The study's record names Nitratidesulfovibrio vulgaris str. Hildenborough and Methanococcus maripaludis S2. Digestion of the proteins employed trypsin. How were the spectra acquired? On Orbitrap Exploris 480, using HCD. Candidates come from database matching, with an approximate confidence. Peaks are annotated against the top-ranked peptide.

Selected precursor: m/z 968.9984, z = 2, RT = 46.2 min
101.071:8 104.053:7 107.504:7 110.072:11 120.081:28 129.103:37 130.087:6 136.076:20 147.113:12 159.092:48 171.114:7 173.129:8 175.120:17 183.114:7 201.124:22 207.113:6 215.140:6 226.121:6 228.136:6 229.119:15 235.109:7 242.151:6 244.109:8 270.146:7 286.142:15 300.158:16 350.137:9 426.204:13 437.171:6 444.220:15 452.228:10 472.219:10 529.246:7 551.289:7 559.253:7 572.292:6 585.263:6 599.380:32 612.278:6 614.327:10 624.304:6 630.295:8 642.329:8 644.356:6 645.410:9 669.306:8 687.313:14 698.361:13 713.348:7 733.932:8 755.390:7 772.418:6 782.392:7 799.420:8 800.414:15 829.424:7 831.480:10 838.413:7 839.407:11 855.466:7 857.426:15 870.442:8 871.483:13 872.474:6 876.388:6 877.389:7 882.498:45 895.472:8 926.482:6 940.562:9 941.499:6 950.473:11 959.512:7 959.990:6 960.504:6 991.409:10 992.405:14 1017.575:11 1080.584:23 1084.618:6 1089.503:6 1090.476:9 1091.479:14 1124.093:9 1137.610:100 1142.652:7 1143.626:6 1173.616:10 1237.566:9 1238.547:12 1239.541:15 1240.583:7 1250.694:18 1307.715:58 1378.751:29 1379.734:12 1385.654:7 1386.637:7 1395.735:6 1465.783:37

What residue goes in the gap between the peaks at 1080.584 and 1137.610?
Peak-to-peak difference 57.026; matches glycine (G), residue mass 57.021.

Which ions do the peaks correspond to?
y10 (1137.610), y12 (1307.715), imm. W (159.092), y14 (1465.783), y13 (1378.751), imm. F (120.081), y9 (1080.584), a2 (201.124), imm. Y (136.076), y11 (1250.694), y1 (175.120), b3 (286.142), b9 (857.426), b2 (229.119), b7 (687.313), y5 (698.361), b9-H2O (839.407), y8-NH3 (950.473), b4 (472.219), y3 (452.228), y7 (870.442), b6 (630.295), y6 (799.420), int GW (244.109), b7-H2O (669.306), b8-H2O (782.392), int LG (171.114), a9 (829.424), y4 (551.289), b5 (559.253), int PAT (270.146), int AGL (242.151), p-H2O++ (959.990), int GLG (228.136), b6-H2O (612.278)

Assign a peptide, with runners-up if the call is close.
DLGWSAGLGIPATFVNYR
Conf.: 90%
Competing matches: none

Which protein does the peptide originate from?
Outer membrane protein beta-barrel domain-containing protein (DVU_0064, Q72FZ9, Nitratidesulfovibrio vulgaris), residues 191 to 208.

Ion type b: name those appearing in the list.
b2, b3, b4, b5, b6, b7 and b9.

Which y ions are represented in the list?
y1, y3, y4, y5, y6, y7, y9, y10, y11, y12, y13 and y14.

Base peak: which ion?
That peak, m/z 1137.610, is y10: the last 10 residues (GIPATFVNYR), charge 1+.